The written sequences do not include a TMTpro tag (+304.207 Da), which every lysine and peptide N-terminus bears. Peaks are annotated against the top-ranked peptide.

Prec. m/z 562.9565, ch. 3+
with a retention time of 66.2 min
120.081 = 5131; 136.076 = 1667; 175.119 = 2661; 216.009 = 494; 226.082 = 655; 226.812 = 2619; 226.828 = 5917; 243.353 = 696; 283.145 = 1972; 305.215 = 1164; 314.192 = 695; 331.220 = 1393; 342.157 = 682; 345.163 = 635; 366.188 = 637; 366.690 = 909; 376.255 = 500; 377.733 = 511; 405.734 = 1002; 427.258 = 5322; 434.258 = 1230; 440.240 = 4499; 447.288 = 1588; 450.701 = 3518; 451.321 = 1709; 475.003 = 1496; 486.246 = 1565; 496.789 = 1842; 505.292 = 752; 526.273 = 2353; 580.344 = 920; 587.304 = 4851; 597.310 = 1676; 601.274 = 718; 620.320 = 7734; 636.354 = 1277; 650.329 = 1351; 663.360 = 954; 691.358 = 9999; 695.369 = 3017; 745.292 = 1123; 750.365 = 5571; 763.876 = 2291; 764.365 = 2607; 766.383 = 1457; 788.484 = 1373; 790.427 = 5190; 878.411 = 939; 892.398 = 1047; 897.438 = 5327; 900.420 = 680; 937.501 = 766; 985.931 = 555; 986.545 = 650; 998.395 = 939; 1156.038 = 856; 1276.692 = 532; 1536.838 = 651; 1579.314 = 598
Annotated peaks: 691.358 -> b4; 620.320 -> b3; 750.365 -> y6; 897.438 -> y7; 790.427 -> b5; 120.081 -> imm. F; 587.304 -> y5; 440.240 -> y4; 175.119 -> y1; 136.076 -> imm. Y; 434.258 -> b1; 305.215 -> intact tag; 663.360 -> a4; 937.501 -> b6; 505.292 -> b2; 342.157 -> FGH internal; 366.188 -> y3-NH3
Best match: EADAVFYFGHAR (near certain, 99%)
Mods: only the fixed ones
Formula: C72[13C]7H112N18[15N]2O21
Calculated monoisotopic mass: 1685.8486 Da
Share of listed intensity explained: 48%
Order not shown by the fragments: G9-A11

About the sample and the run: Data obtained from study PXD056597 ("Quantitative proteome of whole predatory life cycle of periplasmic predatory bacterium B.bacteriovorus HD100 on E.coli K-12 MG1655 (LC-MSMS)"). The origin of the sample is Bdellovibrio bacteriovorus HD100. Sample conditions: strain: HD100 and K-12 MG1655; material: cell pellet; genotype: wild type; medium: Ca/HEPES buffer. Proteolysis was carried out with trypsin. The experiment used Orbitrap Fusion Lumos as its mass spectrometer.